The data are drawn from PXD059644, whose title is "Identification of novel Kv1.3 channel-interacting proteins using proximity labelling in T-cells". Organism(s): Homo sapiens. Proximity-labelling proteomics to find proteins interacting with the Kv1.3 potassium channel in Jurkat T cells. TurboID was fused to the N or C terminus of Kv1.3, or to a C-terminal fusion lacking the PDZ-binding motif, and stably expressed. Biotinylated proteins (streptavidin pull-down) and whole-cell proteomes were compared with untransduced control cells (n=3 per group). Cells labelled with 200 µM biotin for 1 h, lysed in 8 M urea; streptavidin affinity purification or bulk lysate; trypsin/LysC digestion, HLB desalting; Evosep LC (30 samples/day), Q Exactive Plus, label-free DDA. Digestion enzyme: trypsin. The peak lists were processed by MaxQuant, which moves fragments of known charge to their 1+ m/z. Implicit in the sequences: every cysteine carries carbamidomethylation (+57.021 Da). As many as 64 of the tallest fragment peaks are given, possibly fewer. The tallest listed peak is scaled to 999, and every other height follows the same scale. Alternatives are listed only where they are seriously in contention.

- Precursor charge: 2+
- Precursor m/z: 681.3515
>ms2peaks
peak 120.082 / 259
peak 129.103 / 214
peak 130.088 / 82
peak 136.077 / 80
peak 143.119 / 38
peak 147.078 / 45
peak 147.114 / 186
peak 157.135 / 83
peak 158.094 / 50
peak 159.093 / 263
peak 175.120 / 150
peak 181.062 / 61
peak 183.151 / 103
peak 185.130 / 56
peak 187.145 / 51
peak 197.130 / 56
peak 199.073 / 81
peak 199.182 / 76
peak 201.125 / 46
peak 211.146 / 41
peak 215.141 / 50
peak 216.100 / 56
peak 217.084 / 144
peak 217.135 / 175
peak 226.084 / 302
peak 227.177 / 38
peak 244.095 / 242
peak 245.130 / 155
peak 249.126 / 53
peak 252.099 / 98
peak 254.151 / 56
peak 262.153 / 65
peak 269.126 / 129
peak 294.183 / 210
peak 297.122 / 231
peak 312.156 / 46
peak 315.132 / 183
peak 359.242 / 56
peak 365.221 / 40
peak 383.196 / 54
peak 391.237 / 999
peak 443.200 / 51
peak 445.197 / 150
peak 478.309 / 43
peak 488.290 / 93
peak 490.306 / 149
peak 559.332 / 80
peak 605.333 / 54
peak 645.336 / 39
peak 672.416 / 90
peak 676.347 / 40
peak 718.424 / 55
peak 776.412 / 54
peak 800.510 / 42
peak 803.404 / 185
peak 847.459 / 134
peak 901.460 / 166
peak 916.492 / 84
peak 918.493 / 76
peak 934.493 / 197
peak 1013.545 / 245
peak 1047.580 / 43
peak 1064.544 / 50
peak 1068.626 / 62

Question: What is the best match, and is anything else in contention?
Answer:
- ENALSELDVPFK - 99%

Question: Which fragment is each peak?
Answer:
m/z 120.082: imm. F
m/z 129.103: y1-H2O+
m/z 130.088: y1-NH3+
m/z 147.114: y1+
m/z 157.135: int(AL-CO)
m/z 185.130: int(AL)
m/z 197.130: int(VP)
m/z 199.073: int(SE-H2O)
m/z 201.125: int(LS)
m/z 216.100: a2+
m/z 217.084: int(SE)
m/z 217.135: int(PF-CO)
m/z 226.084: b2-H2O+
m/z 244.095: b2+
m/z 245.130: int(PF)
m/z 294.183: y2+
m/z 297.122: b3-H2O+
m/z 312.156: int(DVP)
m/z 315.132: b3+
m/z 391.237: y3+
m/z 445.197: int(SELD)
m/z 490.306: y4+
m/z 605.333: y5+
m/z 718.424: y6+
m/z 847.459: y7+
m/z 916.492: y8-H2O+
m/z 934.493: y8+
m/z 1047.580: y9+

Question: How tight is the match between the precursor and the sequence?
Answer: Calculated m/z: 681.3510; error: +0.7 ppm.